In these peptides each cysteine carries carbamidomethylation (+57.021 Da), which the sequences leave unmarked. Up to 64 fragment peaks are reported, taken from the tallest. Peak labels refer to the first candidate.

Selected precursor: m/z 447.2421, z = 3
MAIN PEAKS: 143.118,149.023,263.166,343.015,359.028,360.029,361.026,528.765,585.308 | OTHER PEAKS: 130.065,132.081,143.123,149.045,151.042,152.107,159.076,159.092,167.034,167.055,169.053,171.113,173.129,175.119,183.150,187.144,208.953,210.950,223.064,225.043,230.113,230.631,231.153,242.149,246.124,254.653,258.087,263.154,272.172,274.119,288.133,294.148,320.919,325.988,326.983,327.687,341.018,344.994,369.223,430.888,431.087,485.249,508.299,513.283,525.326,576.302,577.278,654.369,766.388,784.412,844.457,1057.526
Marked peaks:
528.77,y8^2
585.31,y9^2
143.12,a2
263.17,y4^2
485.25,y7^2
508.30,y4-NH3
159.09,imm(W)
525.33,y4
272.17,y2
327.69,y5^2
766.39,y6-NH3
171.11,b2
175.12,y1
654.37,y5
576.30,y9-H2O^2
254.65,y4-NH3^2
Call: AVLSWEEPRPR
Est. probability: 99%
Mods: none; Calculated monoisotopic mass: 1338.7044 Da; Matched intensity: 39%; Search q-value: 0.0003; Protein match: Myomesin-3 (Myom3, A2ABU4); Protein positions: 518-528; Protein's organism: Mus musculus; Cleavage: one end was not made by the enzyme; Order not fixed by the main ion series: A1-V2, W5-E6, P8-R9

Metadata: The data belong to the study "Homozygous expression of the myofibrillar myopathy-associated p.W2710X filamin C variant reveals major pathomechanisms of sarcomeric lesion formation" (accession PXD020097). The sample analysed here came from Mus musculus. Experimental condition: material: soleus muscle fiber sarcoplasm, laser-microdissected; extract: tryptic digest. Proteolytic enzyme: trypsin. Instrument: Q Exactive.